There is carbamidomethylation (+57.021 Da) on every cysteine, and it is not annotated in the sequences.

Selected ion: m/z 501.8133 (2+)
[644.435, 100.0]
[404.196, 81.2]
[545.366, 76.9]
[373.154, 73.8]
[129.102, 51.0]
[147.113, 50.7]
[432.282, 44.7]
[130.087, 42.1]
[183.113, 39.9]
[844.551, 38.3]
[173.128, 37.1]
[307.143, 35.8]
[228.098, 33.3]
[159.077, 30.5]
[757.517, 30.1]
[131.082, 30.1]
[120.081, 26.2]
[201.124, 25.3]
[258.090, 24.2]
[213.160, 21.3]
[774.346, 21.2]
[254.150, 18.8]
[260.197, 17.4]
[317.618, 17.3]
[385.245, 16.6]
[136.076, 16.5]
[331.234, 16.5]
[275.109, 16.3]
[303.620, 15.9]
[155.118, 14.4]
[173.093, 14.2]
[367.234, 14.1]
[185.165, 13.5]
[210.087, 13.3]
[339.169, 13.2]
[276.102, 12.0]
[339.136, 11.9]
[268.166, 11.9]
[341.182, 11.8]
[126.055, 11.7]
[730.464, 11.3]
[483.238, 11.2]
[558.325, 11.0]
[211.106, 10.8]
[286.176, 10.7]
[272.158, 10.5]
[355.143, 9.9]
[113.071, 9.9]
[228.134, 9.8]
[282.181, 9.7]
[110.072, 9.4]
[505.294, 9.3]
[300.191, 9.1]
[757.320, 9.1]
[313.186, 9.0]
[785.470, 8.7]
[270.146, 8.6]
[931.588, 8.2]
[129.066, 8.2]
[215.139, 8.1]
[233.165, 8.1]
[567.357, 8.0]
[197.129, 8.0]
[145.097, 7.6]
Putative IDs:
1) ASSLVITALK | firm, 99%
Mass error: -0.0 ppm | Explained intensity: 45% | Bond coverage: 9 of 9 | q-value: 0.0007 | Protein match: Large ribosomal subunit protein uL11A (RPL12A, P0CX53) | Protein's organism: Saccharomyces cerevisiae | Observed mass: 1001.612 Da | Peptide ends: one end was not made by the enzyme
Interpreted peaks: 644.435 (y6+) | 545.366 (y5+) | 129.102 (y1-H2O+) | 147.113 (y1+) | 432.282 (y4+) | 130.087 (y1-NH3+) | 844.551 (y8+) | 228.098 (b3-H2O+) | 159.077 (b2+) | 757.517 (y7+) | 131.082 (a2+) | 260.197 (y2+) | 385.245 (int VITA) | 331.234 (y3+) | 268.166 (int ITA-H2O) | 341.182 (b4-H2O+) | 286.176 (int ITA) | 282.181 (int SLV-H2O) | 300.191 (int SLV) | 931.588 (y9+)

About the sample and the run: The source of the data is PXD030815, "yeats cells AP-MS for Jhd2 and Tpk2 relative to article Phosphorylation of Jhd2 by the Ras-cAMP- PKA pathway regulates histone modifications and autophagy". This sample is of Saccharomyces cerevisiae origin. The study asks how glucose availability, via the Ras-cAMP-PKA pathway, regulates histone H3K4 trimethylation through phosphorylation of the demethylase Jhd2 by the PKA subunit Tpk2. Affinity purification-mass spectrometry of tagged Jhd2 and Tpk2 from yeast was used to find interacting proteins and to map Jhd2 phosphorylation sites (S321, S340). The sample: material: affinity-purified protein complexes from cell lysate; medium: YPD rich medium; time: grown to OD600 1.0; extract: anti-FLAG or IgG bead affinity purification, on-bead trypsin digest. Protease: trypsin. Fragmentation: HCD; instrument: Q Exactive HF.